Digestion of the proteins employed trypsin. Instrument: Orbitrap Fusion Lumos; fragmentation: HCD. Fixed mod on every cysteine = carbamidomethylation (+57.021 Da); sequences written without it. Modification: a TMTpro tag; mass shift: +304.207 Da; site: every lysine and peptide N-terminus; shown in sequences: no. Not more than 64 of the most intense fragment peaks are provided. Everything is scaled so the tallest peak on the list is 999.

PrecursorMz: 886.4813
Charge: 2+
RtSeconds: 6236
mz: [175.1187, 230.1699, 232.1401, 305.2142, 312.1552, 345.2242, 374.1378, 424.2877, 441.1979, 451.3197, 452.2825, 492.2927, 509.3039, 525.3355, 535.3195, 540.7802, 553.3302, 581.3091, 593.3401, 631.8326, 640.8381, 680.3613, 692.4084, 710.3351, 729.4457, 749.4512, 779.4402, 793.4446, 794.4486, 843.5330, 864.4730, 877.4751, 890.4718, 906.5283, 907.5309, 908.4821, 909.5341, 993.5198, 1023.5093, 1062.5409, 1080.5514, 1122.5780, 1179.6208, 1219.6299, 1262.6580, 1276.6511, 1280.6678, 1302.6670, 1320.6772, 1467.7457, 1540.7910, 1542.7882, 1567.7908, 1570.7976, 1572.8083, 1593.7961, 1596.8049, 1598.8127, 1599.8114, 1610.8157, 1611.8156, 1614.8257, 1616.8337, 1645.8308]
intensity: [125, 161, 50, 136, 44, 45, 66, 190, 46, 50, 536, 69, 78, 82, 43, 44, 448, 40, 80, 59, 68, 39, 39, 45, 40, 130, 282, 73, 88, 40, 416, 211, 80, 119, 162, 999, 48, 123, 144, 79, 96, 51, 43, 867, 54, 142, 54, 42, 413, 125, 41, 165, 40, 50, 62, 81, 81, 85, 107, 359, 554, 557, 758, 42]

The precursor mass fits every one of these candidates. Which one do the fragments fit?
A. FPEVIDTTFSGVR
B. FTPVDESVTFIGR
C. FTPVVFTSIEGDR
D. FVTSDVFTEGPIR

The answer is FTPVDESVTFIGR, option B. b and y ions matched: 3 for A, 20 for B, 8 for C and 3 for D.

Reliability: 99%
Peak annotations: y1 at 175.1187, y2 at 232.1401, intact tag at 305.2142, internal PVD at 312.1552, y3 at 345.2242, a1 at 424.2877, internal PVDE at 441.1979, b1 at 452.2825, y4 at 492.2927, a2 at 525.3355, b2-H2O at 535.3195, b2 at 553.3302, y5 at 593.3401, y6 at 692.4084, b4 at 749.4512, y7 at 779.4402, b5 at 864.4730, precursor-H2O²⁺ at 877.4751, y8-H2O at 890.4718, y8 at 908.4821, b6 at 993.5198, y9 at 1023.5093, b7-H2O at 1062.5409, b7 at 1080.5514, y10 at 1122.5780, b8 at 1179.6208, y11 at 1219.6299, b9-H2O at 1262.6580, b9 at 1280.6678, y12-H2O at 1302.6670, y12 at 1320.6772